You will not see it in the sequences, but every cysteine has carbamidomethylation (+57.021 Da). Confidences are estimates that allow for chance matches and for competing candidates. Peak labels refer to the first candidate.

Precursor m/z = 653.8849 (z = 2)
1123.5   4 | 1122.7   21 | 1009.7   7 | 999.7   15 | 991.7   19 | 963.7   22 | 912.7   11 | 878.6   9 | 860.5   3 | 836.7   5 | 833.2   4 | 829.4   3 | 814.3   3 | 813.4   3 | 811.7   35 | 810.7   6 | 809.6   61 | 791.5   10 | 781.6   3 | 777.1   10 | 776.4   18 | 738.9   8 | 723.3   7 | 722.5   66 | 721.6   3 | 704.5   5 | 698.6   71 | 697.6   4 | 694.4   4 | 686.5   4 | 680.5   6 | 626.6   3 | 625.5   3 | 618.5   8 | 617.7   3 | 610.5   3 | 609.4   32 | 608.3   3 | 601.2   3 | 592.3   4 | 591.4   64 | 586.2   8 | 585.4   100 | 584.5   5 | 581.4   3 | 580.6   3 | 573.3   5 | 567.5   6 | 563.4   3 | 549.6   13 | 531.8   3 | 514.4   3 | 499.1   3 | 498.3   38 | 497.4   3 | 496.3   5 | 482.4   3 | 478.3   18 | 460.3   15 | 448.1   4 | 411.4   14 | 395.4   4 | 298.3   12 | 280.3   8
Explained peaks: no ion series assigned
Peptide: none found

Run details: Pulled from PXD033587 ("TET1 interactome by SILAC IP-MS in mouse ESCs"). The sample derives from Mus musculus. Digestion protease: trypsin. Instrument: LTQ Orbitrap Velos, CID. Fragment m/z values are accurate only to about 0.5.